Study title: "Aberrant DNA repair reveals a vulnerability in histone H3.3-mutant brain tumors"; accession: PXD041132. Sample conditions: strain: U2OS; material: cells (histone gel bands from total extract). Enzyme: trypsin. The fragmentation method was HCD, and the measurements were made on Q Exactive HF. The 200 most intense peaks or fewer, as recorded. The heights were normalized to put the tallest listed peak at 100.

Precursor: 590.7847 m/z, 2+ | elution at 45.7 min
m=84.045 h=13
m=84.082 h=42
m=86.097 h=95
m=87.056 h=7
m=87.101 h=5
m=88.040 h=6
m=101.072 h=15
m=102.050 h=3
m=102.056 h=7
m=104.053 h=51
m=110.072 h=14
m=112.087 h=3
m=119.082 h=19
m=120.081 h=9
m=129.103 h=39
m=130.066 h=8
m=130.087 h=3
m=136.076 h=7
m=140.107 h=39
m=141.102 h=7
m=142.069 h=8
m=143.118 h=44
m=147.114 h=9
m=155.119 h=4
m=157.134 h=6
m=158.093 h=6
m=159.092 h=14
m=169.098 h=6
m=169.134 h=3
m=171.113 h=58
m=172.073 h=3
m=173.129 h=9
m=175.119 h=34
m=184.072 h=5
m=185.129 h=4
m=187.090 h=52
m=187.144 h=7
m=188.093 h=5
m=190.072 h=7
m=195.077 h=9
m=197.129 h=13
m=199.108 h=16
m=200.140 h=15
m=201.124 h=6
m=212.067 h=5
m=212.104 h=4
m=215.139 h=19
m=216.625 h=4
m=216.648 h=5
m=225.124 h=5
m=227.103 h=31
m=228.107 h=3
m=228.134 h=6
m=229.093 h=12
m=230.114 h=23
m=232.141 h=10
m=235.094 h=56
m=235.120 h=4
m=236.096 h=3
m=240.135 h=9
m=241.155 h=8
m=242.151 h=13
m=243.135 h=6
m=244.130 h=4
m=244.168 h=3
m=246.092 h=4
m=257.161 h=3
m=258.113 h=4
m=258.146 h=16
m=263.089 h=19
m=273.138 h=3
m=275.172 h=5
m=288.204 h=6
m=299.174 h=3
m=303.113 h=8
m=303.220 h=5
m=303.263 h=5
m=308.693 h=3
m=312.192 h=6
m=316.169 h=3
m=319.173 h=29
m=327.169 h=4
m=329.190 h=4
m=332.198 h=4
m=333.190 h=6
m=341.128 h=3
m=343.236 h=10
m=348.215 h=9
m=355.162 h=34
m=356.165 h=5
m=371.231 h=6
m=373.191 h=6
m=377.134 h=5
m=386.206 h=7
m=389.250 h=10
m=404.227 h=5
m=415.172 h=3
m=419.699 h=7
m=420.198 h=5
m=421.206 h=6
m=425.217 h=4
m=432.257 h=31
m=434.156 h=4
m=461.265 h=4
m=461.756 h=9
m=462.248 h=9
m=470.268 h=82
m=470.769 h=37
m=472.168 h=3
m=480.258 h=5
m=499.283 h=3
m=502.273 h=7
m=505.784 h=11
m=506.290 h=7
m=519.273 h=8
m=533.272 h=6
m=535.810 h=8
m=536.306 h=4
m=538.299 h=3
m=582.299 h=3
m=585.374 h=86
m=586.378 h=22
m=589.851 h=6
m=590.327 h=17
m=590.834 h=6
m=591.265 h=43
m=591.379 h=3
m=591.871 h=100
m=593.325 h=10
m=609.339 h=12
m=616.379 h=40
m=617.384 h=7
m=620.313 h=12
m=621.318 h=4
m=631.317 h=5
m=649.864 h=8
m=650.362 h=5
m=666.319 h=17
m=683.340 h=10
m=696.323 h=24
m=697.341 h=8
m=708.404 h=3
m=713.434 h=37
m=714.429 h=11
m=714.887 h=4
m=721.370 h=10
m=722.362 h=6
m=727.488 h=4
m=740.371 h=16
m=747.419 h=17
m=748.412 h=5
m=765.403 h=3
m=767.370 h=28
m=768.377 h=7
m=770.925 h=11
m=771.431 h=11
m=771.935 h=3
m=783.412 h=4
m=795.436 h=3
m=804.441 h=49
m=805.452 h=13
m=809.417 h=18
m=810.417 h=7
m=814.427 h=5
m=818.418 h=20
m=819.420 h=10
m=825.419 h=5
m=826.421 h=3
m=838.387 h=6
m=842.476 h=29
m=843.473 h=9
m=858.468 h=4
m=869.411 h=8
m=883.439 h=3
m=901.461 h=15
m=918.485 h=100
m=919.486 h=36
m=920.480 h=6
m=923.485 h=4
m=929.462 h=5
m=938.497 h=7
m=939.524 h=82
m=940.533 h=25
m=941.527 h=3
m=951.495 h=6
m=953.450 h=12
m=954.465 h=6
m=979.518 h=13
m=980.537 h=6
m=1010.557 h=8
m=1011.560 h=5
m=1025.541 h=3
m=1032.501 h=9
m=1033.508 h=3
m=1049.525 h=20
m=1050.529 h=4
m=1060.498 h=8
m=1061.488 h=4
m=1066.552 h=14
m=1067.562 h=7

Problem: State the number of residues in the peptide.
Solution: It contains 10 residues.

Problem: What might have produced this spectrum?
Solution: MMNGMK(+56.03)LSGR
How sure: 90%

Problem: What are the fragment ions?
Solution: 86.097 is imm L/I, 87.056 is imm N, 87.101 is imm L/I isotope, 104.053 is imm M, 112.087 is imm R-NH3, 158.093 is y_1-NH3, 175.119 is y_1, 232.141 is y_2, 235.094 is a_2, 236.096 is a_2 isotope, 240.135 is internal-LSG-H2O, 258.146 is internal-LSG, 263.089 is b_2, 303.113 is internal-MNG, 308.693 is y_5^2, 319.173 is y_3, 373.191 is internal-GMK(+56.03), 377.134 is b_3, 432.257 is y_4, 434.156 is b_4, 616.379 is y_5, 617.384 is y_5 isotope, 747.419 is y_6, 804.441 is y_7, 901.461 is y_8-NH3, 918.485 is y_8, 919.486 is y_8 isotope, 1032.501 is y_9-NH3, 1033.508 is y_9-NH3 isotope, 1049.525 is y_9, 1050.529 is y_9 isotope

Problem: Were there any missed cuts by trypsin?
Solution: No missed sites.

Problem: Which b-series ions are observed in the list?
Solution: b2, b3 and b4.

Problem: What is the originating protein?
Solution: Heterogeneous nuclear ribonucleoprotein M (HNRNPM, P52272), residues 711 to 720.

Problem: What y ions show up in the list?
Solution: y1, y2, y3, y4, y5, y6, y7, y8 and y9.